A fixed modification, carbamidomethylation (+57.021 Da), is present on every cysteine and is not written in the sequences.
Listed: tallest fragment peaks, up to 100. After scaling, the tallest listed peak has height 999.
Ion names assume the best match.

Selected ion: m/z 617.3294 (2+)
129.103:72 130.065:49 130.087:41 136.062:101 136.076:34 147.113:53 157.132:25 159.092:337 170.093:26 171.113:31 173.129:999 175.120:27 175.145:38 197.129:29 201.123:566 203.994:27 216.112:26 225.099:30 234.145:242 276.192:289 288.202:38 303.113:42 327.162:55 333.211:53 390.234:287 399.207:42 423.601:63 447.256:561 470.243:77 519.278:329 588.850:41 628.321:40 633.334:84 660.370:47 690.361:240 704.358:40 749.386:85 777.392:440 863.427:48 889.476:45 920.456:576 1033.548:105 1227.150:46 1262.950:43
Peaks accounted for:
ion	m/z
y1-H2O	129.103
y1-NH3	130.087
y1	147.113
int LG	171.113
a2	173.129
b2	201.123
y2	234.145
int GNM	303.113
y3	333.211
y4	390.234
y5	519.278
y7	749.386
y8	863.427
y9	920.456
y10	1033.548
Likeliest peptide: SLLGNMVEGVSK
Est. probability: 99%
Modifications: none | Elemental formula: C52H92N14O18S | Theoretical neutral mass: 1232.6435 Da | Precursor error: +0.6 ppm | Residues whose order the peaks leave open: S1-L2, M6-V7

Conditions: Experimental condition: organism: Bacillus sp. Enzyme used for proteolysis: trypsin.